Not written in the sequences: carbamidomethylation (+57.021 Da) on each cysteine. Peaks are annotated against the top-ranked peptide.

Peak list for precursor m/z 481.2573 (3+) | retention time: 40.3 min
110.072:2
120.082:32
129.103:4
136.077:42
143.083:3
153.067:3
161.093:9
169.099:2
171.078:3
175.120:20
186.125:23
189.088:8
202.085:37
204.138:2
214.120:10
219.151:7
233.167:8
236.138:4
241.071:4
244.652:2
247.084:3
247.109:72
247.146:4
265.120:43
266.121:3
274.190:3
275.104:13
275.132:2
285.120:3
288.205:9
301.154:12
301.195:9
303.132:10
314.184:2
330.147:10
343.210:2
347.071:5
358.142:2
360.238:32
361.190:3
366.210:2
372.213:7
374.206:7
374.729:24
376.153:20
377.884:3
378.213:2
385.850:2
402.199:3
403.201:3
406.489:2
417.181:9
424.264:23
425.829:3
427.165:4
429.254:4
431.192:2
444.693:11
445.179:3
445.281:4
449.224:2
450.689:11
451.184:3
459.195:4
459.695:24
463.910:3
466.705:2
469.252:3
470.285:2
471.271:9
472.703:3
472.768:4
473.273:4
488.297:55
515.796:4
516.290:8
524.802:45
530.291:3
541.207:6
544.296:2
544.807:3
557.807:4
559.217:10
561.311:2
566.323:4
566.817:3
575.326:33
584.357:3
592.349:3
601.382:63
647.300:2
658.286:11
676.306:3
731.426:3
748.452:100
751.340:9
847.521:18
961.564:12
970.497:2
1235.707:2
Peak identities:
* 175.120 = y1
* 360.238 = y3
* 488.297 = y4
* 244.652 = y4++
* 601.382 = y5
* 301.195 = y5++
* 748.452 = y6
* 374.729 = y6++
* 847.521 = y7
* 424.264 = y7++
* 961.564 = y8
* 524.802 = y9++
* 575.326 = y10++
* 343.210 = y3-NH3
* 470.285 = y4-H2O
* 471.271 = y4-NH3
* 236.138 = y4-NH3++
* 584.357 = y5-NH3
* 731.426 = y6-NH3
* 472.768 = y8-NH3++
* 515.796 = y9-H2O++
* 516.290 = y9-NH3++
* 566.323 = y10-H2O++
* 566.817 = y10-NH3++
* 275.104 = b2-H2O
* 376.153 = b3-H2O
* 265.120 = a2
* 161.093 = int TS-CO
* 171.078 = int TS-H2O
* 186.125 = int GK
* 189.088 = int TS
* 202.085 = int SN
* 214.120 = int NV
* 219.151 = int VF-CO
* 247.146 = int VF
* 285.120 = int TSN-H2O
* 301.154 = int SNV
* 303.132 = int TSN
* 314.184 = int QGK
* 361.190 = int NVF
* 402.199 = int TSNV
* 120.082 = imm(F)
* 136.077 = imm(Y)
* 473.273 = y8-NH3++ 13C
Candidates: {"EYTSNVFLQGKR": 0.99}
Modifications: none
Calculated monoisotopic mass: 1440.7361 Da
Precursor mass error: +9.7 ppm
Explained intensity: 70%
Bonds covered: 9 of 11
Organism: Homo sapiens
Precursor neutral mass: 1440.750 Da

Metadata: The sample under study is from Homo sapiens. Proteins were subjected to digestion with trypsin. For these spectra the fragmentation method was HCD.